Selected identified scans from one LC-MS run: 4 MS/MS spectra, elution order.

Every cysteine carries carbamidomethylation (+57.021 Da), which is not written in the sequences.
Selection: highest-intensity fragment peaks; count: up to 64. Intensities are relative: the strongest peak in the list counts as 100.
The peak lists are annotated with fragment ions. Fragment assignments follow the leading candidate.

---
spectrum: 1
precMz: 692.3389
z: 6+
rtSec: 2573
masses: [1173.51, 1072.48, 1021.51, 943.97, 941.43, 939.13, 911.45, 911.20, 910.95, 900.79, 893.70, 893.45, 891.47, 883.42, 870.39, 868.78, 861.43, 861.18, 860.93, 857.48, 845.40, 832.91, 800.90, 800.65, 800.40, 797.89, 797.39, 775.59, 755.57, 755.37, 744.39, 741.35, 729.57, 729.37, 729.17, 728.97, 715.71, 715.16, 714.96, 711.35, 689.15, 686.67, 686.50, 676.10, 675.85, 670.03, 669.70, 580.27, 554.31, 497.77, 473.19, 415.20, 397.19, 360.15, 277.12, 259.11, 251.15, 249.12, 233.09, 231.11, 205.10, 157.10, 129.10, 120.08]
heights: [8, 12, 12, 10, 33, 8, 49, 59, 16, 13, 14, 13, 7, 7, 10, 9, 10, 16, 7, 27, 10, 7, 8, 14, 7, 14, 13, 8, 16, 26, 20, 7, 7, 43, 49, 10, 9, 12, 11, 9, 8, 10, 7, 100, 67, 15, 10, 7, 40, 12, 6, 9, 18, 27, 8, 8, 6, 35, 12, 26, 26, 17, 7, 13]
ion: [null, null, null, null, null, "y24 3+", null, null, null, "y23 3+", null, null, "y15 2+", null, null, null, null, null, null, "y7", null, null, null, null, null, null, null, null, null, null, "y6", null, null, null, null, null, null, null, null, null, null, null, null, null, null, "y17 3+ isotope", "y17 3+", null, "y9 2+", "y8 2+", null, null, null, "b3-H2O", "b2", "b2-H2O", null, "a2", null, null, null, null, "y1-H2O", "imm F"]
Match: EFTMAEIEHFVDPSEKDHPKFQNVADLHLYLYSAK (strong, 90%)
Modified residues: none
Cleavages seen: 9 of 34
Protein: Glycine--tRNA ligase (GARS1, P41250)
Measured neutral mass: 4147.990 Da

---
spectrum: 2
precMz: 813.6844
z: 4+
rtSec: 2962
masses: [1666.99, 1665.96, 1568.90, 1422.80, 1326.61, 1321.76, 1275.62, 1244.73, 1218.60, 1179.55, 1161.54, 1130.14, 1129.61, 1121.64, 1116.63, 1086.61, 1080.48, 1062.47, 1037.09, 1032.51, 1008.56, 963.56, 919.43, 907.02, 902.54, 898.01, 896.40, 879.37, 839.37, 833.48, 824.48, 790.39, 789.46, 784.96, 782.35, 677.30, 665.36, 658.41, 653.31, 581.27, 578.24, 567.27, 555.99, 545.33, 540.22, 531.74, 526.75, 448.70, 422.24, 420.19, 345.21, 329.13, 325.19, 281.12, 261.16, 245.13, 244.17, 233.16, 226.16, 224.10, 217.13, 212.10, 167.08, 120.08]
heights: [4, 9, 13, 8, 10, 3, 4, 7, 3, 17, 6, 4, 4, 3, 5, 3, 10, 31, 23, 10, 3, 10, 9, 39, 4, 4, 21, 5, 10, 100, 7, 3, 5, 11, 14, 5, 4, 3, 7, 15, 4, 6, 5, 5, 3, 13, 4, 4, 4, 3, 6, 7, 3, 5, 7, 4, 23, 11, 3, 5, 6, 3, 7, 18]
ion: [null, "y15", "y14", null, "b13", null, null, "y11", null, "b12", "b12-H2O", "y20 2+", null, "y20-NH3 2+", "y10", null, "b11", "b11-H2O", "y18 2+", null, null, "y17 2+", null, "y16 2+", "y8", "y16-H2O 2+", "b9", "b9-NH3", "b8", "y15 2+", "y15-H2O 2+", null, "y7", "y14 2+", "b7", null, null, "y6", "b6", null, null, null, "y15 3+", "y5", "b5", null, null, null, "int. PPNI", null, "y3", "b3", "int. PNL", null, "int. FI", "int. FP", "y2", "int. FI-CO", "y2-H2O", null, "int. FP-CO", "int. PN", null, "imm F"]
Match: CPAPNLEGGPSVFIFPPNIKDVLMISLTPK (strong, 95%)
Modified residues: only the fixed ones
Cleavages seen: 21 of 29
Measured neutral mass: 3250.708 Da
Apparently also in the isolation window: TSYGWIEIVGCADR [z=2] - 578.24 y5, 677.30 y6, 790.39 y7, 919.43 y8, 1032.51 y9, 1218.60 y10, 1275.62 y11

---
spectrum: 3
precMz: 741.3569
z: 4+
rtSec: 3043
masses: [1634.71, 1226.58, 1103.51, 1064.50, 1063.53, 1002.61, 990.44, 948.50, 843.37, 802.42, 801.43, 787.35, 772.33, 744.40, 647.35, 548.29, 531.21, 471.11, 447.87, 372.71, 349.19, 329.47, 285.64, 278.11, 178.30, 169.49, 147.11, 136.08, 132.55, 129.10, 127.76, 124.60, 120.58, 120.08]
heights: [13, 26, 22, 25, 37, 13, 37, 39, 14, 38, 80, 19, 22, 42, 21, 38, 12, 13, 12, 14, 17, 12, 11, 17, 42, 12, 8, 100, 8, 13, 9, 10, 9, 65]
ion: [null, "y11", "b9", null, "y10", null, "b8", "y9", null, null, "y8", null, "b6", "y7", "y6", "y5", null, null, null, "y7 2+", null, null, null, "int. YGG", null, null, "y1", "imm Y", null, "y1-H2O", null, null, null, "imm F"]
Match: FFYDQAFAIYGGVSGLYDFGPVGCALK (strong, 90%)
Modified residues: only the fixed ones
Cleavages seen: 11 of 26
Protein: Glycine--tRNA ligase (GARS1, P41250)
Measured neutral mass: 2961.398 Da

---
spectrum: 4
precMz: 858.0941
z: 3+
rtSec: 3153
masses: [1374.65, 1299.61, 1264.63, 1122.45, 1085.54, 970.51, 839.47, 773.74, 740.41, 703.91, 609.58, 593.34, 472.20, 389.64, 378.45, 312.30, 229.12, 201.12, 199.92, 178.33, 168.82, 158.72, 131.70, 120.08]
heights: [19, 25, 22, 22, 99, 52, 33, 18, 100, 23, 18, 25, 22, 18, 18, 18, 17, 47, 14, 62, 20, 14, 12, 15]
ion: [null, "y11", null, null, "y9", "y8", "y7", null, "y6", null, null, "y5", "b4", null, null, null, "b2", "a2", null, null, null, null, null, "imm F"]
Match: DIQDLKFGVEQDVDMVFASFIR (strong, 90%)
Modified residues: none
Cleavages seen: 8 of 21
Protein: Pyruvate kinase PKM (PKM, P14618)
Measured neutral mass: 2571.260 Da

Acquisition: Sample from Homo sapiens. Sample conditions: strain: HepG2; material: cells; genotype: ectopic expression of FLAG-tagged insulin receptor; extract: anti-FLAG immunoprecipitate of insulin receptor, on-bead trypsin digest. The digesting enzyme was trypsin. Instrument: Orbitrap Fusion Lumos; fragmentation: HCD.